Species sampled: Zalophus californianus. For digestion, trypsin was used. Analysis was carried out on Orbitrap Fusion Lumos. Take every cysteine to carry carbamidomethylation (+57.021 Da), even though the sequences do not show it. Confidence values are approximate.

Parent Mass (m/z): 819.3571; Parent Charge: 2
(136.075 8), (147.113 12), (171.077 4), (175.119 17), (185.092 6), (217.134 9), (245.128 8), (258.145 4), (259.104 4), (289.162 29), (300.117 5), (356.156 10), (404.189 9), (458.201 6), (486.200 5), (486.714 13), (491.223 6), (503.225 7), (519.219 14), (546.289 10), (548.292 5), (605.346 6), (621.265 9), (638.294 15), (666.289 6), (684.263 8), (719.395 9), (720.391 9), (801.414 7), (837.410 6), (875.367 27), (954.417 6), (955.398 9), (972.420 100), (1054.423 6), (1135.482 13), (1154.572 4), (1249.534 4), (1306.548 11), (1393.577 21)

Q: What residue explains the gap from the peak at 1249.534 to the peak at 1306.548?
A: For a gap of 57.014, the match is glycine (G), with residue mass 57.021.

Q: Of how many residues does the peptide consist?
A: 14 amino acid residues.

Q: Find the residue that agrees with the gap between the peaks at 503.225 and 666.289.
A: The gap amounts to 163.064; the matching residue is tyrosine (Y) at residue mass 163.063.

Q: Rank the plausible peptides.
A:
* FPSGNYPPCVDDNR - almost certain, 99%

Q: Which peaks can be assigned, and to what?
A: 136.075 (immonium Y); 175.119 (y1+); 185.092 (int PS); 217.134 (a2+); 245.128 (b2+); 259.104 (int SGN); 289.162 (y2+); 356.156 (int PSGN); 404.189 (y3+); 486.200 (b5-NH3+); 486.714 (y8++); 503.225 (b5+); 519.219 (y4+); 638.294 (a6+); 666.289 (b6+); 684.263 (int PPCVDD); 875.367 (y7+); 954.417 (y8-H2O+); 955.398 (y8-NH3+); 972.420 (y8+); 1135.482 (y9+); 1249.534 (y10+); 1306.548 (y11+); 1393.577 (y12+)

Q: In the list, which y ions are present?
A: y1, y2, y3, y4, y7, y8, y9, y10, y11 and y12.